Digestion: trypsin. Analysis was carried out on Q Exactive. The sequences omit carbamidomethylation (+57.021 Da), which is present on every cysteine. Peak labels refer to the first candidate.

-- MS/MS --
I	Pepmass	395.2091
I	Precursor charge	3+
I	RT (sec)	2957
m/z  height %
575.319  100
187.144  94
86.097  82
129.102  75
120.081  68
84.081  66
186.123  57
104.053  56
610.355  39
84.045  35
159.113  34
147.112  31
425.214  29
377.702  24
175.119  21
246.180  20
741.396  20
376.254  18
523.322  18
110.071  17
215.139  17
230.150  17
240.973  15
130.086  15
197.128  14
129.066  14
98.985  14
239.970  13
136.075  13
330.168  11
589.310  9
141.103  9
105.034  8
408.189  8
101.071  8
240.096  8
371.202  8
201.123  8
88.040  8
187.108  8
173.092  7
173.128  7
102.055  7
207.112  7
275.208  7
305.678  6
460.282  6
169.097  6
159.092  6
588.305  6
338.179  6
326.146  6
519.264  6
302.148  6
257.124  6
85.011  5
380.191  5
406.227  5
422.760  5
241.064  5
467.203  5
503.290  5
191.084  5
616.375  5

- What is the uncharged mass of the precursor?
  The neutral mass is 1182.605 Da, from (m/z − 1.00728) × 3.

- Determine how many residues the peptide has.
  The peptide has 10 residues.

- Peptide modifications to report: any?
  None to report.

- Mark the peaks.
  {"147.11": "y1 +K", "275.21": "y2 +K", "376.25": "y3 +T", "523.32": "y4 +F", "610.36": "y5 +S", "305.68": "y5^2+", "741.40": "y6 +M", "371.20": "y6^2+", "257.12": "b2 +QQ", "519.26": "b9^2+", "129.10": "y1-18", "130.09": "y1-17", "240.10": "b2-17", "326.15": "b3-18", "425.21": "b4-18", "101.07": "a1", "84.05": "Imm-Q-17", "84.08": "Imm-K-17", "104.05": "Imm-M", "120.08": "Imm-F"}

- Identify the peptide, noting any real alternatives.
  * QQSVMSFTKK - 0.99

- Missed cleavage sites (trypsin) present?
  1, namely after K9.